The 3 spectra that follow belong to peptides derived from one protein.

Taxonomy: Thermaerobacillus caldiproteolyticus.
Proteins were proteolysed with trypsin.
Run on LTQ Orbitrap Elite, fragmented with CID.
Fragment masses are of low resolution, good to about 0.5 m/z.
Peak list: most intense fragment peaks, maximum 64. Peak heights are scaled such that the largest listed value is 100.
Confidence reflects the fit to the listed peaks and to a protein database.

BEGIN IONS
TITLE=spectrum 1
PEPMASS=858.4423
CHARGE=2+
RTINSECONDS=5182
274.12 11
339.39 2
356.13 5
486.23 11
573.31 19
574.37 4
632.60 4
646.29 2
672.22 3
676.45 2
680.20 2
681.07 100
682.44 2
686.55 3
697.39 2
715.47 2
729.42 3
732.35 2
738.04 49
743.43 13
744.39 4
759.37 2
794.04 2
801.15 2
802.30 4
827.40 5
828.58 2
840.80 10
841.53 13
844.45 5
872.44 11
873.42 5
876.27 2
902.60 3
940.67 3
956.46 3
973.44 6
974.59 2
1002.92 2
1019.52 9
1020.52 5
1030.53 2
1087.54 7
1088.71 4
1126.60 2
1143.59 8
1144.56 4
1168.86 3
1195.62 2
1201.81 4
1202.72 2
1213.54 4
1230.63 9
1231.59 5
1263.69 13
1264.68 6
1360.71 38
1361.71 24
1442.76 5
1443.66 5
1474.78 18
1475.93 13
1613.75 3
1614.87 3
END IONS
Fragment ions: 274.12 -> y2, 356.13 -> b3, 486.23 -> y4, 573.31 -> y5, 574.37 -> y5 isotope, 680.20 -> b6-NH3, 681.07 -> y12^2, 686.55 -> y6, 697.39 -> b6, 738.04 -> y13^2, 743.43 -> y7, 744.39 -> y7 isotope, 827.40 -> b7-NH3, 828.58 -> b7-NH3 isotope, 844.45 -> b7, 872.44 -> y8, 873.42 -> y8 isotope, 956.46 -> b8-NH3, 973.44 -> b8, 974.59 -> b8 isotope, 1019.52 -> y9, 1020.52 -> y9 isotope, 1030.53 -> b9, 1126.60 -> b10-NH3, 1143.59 -> b10, 1144.56 -> b10 isotope, 1213.54 -> b11-NH3, 1230.63 -> b11, 1231.59 -> b11 isotope, 1263.69 -> y11, 1264.68 -> y11 isotope, 1360.71 -> y12, 1361.71 -> y12 isotope, 1442.76 -> b13, 1443.66 -> b13 isotope, 1474.78 -> y13, 1475.93 -> y13 isotope
Likeliest peptide: IQNPPFFEGLSPDVR
Probability correct: 99%

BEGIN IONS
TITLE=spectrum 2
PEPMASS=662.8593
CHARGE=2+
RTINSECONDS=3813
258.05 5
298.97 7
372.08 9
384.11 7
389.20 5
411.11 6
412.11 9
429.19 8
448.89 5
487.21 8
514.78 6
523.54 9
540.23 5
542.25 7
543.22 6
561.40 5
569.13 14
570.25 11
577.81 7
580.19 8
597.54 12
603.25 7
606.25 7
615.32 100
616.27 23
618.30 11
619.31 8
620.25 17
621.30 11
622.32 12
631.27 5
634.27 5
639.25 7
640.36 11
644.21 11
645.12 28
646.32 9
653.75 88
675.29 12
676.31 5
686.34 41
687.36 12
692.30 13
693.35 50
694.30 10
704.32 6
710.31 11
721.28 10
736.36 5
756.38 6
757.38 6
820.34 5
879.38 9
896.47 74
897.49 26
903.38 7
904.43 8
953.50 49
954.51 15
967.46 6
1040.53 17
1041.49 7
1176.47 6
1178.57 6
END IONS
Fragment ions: 258.05 -> y2-H2O, 372.08 -> b4, 389.20 -> y3, 411.11 -> b5-H2O, 412.11 -> b5-NH3, 429.19 -> b5, 448.89 -> y8^2, 577.81 -> y11^2, 606.25 -> y12^2, 615.32 -> y5, 616.27 -> y5 isotope, 622.32 -> b7-NH3, 639.25 -> b7, 653.75 -> prec-H2O^2, 686.34 -> y6, 687.36 -> y6 isotope, 692.30 -> b8-H2O, 693.35 -> b8-NH3, 694.30 -> b8-NH3 isotope, 710.31 -> b8, 879.38 -> y8-NH3, 896.47 -> y8, 897.49 -> y8 isotope, 953.50 -> y9, 954.51 -> y9 isotope, 1040.53 -> y10, 1041.49 -> y10 isotope, 1178.57 -> b12
Likeliest peptide: IGNSGPLAPELEK
Probability correct: 99%

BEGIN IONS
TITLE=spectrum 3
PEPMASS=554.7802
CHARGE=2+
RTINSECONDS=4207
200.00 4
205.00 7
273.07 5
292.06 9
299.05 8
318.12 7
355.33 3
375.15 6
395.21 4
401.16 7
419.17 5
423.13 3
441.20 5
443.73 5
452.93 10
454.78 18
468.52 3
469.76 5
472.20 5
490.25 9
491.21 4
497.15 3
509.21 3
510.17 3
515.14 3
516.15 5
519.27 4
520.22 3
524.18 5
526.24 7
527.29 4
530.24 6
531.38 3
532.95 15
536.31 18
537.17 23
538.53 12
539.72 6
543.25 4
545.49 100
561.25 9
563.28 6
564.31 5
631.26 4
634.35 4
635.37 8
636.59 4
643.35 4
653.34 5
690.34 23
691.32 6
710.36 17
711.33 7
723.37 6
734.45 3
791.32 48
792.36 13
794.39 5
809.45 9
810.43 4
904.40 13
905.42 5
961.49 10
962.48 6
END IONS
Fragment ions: 205.00 -> b2, 318.12 -> b3, 375.15 -> y3, 401.16 -> b4-H2O, 419.17 -> b4, 452.93 -> y8^2, 490.25 -> y4, 530.24 -> b5-H2O, 543.25 -> y5-H2O, 545.49 -> prec-H2O^2, 561.25 -> y5, 690.34 -> y6, 691.32 -> y6 isotope, 791.32 -> y7, 792.36 -> y7 isotope, 904.40 -> y8, 905.42 -> y8 isotope, 961.49 -> y9
Likeliest peptide: FGLTEADLDK
Probability correct: 99%

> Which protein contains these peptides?
Aconitate hydratase (HNR31_003237, A0A7V9Z9G2).

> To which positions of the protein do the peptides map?
FGLTEADLDK (409-418), IGNSGPLAPELEK (514-526), IQNPPFFEGLSPDVR (650-664).

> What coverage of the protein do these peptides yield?
38 of 903 residues, which is 4%.